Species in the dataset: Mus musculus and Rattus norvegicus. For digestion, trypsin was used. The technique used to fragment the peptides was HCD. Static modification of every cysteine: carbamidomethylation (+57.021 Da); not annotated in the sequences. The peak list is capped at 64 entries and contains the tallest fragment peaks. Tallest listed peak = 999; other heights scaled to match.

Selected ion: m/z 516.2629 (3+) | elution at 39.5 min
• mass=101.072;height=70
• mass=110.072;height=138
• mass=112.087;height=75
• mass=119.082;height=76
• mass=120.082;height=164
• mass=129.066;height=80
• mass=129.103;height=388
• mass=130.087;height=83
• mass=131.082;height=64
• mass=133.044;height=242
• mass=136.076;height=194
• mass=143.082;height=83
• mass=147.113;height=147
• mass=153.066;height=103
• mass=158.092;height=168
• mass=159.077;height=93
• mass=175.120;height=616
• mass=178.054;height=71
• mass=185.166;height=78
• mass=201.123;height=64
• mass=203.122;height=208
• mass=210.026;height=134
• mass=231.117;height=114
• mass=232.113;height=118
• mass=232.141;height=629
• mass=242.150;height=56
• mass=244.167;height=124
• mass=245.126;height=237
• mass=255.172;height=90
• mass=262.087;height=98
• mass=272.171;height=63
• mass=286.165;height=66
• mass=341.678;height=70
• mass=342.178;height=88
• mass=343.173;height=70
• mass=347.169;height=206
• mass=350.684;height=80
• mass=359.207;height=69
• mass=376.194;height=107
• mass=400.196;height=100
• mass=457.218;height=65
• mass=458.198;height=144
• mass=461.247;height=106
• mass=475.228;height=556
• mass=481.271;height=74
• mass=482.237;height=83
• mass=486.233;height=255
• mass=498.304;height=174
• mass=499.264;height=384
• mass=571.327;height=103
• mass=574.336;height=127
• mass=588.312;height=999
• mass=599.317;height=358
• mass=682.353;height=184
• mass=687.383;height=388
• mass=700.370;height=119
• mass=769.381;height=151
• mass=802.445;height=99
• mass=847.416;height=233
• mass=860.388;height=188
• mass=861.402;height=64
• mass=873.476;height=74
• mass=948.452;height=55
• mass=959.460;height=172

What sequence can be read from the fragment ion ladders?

The precursor sits at m/z 516.2629 with charge 3+, so the neutral mass is 1545.767 Da.

y ladder, read from the C-terminal end, beginning with water plus a proton (19.018):
y1 175.120: +156.102 = R
y2 232.141: +57.021 = G
y3 347.169: +115.028 = D
y4 475.228: +128.059 = Q
y5 588.312: +113.084 = L/I
y6 687.383: +99.071 = V
y7 847.416: +160.033 = C(+57.02)
y8 948.452: +101.036 = T
MH+ - last y ion: 598.32 = a gap (residues unknown)

The b series goes from the N-terminus, and its starting value is a proton (1.007):
b? 486.233: +485.226 = a gap (residues unknown)
b? 599.317: +113.084 = L/I
b? 700.370: +101.053 = T
b? 860.388: +160.018 = C(+57.02)
b? 959.460: +99.072 = V

That gives <gap 485.226>LTCVLQDGR; these steps do not settle the rest. L is written for L/I.

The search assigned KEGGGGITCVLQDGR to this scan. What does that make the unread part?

485.226 Da is KEGGGG, whose residues add up to 485.223.
Calculated mass 1545.757 Da; observed 1545.767 Da.

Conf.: near certain, 99%
Assigned peaks: 101.072: Q immonium, 112.087: R-NH3 immonium, 133.044: C(cam) immonium, 158.092: y1-NH3, 175.120: y1, 232.141: y2, 242.150: int LQ, 262.087: int TC, 341.678: b8-H2O++, 342.178: b8-NH3++, 347.169: y3, 350.684: b8++, 457.218: y4-H2O, 458.198: y4-NH3, 475.228: y4, 486.233: b6, 588.312: y5, 599.317: b7, 682.353: b8-H2O, 687.383: y6, 700.370: b8, 847.416: y7, 860.388: b9, 948.452: y8, 959.460: b10